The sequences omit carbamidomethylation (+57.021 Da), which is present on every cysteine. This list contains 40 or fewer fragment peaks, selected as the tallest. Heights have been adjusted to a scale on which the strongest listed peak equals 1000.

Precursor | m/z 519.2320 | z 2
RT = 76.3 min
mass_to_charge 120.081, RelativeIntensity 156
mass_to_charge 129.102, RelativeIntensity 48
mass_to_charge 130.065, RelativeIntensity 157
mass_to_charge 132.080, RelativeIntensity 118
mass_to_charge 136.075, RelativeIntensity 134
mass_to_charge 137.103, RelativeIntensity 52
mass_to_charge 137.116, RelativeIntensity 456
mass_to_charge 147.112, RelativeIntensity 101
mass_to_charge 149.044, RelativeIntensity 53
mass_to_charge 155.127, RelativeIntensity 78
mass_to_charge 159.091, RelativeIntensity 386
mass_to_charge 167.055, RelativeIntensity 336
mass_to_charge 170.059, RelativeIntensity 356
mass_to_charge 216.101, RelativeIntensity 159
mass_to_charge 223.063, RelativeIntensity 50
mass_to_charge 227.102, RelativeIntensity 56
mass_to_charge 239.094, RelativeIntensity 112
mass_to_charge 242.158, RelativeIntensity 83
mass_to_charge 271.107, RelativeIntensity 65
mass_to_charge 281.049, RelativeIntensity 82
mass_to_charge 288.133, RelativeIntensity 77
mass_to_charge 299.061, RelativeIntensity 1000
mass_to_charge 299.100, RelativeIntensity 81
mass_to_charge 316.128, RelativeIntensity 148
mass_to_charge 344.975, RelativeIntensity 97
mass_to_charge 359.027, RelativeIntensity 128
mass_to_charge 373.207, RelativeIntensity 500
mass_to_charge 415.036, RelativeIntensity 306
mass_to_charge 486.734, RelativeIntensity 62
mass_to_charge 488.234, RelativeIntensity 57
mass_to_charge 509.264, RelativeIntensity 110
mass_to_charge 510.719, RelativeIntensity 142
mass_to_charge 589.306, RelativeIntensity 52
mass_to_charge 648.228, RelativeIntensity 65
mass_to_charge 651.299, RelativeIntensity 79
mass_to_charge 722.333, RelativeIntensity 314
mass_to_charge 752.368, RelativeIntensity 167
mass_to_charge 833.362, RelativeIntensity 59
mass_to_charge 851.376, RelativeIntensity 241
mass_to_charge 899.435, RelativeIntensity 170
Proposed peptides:
1) WEAYDPEK, probability 99%
Mods: none
Formula: C48H64N10O16
Calculated mass: 1036.4502 Da
Mass error: -0.7 ppm
Intensity explained: 33%
From protein: Protein FAM50B (FAM50B, Q9Y247)
Residues: 310-317
Organism: Homo sapiens
Neutral mass: 1036.449 Da
Order not shown by the fragments: P6-E7
Labelled peaks: y1-H2O 129.102, imm. Y 136.075, y1 147.112, imm. W 159.091, a2 288.133, b2 316.128, y3 373.207, y4 488.234, precursor-NH3²⁺ 510.719, y5 651.299, y6 722.333, y7-H2O 833.362, y7 851.376

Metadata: Sample source (organism): Homo sapiens. The sample: material: cells; strain: 143B.TK- and its rho0 derivative (mixed); method: SILAC labelling, Q Exactive; silac mix: rho0 cells versus parental 143B.TK- cells; fraction: pH 5. The protease used was trypsin. Fragment ions were generated by HCD.